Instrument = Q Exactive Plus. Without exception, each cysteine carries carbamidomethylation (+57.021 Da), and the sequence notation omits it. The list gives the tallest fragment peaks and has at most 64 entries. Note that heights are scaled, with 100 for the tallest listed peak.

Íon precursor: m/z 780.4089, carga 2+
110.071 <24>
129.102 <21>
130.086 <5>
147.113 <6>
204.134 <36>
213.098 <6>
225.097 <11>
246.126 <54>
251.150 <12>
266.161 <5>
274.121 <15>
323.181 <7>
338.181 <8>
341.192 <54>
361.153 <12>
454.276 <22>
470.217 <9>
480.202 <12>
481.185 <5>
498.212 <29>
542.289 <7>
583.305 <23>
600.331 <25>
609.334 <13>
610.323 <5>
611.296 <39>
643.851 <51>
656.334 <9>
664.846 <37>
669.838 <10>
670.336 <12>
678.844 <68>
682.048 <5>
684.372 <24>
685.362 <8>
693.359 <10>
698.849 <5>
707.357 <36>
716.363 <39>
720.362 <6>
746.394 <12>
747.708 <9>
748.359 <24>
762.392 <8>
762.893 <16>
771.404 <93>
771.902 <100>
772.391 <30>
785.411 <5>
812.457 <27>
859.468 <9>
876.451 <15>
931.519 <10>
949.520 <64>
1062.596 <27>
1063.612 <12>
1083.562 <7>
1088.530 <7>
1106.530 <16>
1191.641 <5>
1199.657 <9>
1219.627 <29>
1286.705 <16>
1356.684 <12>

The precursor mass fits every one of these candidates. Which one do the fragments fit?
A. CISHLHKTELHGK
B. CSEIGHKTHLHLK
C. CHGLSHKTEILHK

Choice A, CISHLHKTELHGK. The counts of b and y ions that match are 24 for A, 2 for B and 2 for C.

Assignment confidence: very strong
Annotation:
110.07 Imm-H
129.10 y1-H2O
130.09 y1-NH3
147.11 y1
204.13 y2
225.10 SH internal
246.13 a2
251.15 HL internal
266.16 HK internal
274.12 b2
323.18 y3-H2O
338.18 ISH internal
341.19 y3
361.15 b3
454.28 y4
470.22 a4
480.20 b4-H2O
498.21 b4
583.31 a5
600.33 y10²⁺
610.32 b10²⁺
611.30 b5
643.85 y11²⁺
669.84 b11-H2O²⁺
670.34 b11-NH3²⁺
678.84 b11²⁺
684.37 y6
698.85 b12-NH3²⁺
707.36 b12²⁺
720.36 a6
748.36 b6
771.40 precursor-H2O²⁺
771.90 precursor-NH3²⁺
772.39 precursor-NH3²⁺ 13C
812.46 y7
876.45 b7
931.52 y8-H2O
949.52 y8
1062.60 y9
1063.61 y9 13C
1088.53 b9-H2O
1106.53 b9
1191.64 a10
1199.66 y10
1219.63 b10
1286.71 y11
1356.68 b11